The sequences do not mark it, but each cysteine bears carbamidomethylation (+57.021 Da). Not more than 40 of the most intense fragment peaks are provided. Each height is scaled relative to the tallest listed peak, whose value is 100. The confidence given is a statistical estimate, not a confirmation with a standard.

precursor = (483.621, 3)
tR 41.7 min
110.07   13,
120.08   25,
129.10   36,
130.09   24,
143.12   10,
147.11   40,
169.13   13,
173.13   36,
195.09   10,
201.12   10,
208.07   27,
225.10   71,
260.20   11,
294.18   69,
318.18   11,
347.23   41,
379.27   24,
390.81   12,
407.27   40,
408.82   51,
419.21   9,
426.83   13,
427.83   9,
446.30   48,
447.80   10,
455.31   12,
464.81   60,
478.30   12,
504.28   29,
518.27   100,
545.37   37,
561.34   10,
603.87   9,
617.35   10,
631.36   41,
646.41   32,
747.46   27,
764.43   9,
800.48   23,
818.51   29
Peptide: SHPPVIATTVVSLK [99%]
Formula: C66H113N17O19
Monoisotopic mass: 1447.8399 Da
Share of listed intensity explained: 69%
Organism: Homo sapiens
Observed mass: 1447.841 Da
Peaks accounted for: 110.07 = H immonium | 129.10 = y1-18 | 130.09 = y1-17 | 147.11 = y1 | 173.13 = int(TV-28) | 201.12 = int(TV) | 225.10 = b2 | 260.20 = y2 | 294.18 = int(PPV) | 347.23 = y3 | 407.27 = int(PPVI) | 419.21 = b4 | 446.30 = y4 | 478.30 = int(PPVIA) | 518.27 = b5 | 545.37 = y5 | 603.87 = y12-18^2+ | 631.36 = b6 | 646.41 = y6 | 747.46 = y7 | 800.48 = y8-18 | 818.51 = y8

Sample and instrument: The biological source of the sample is Homo sapiens. Ions fragmented via HCD.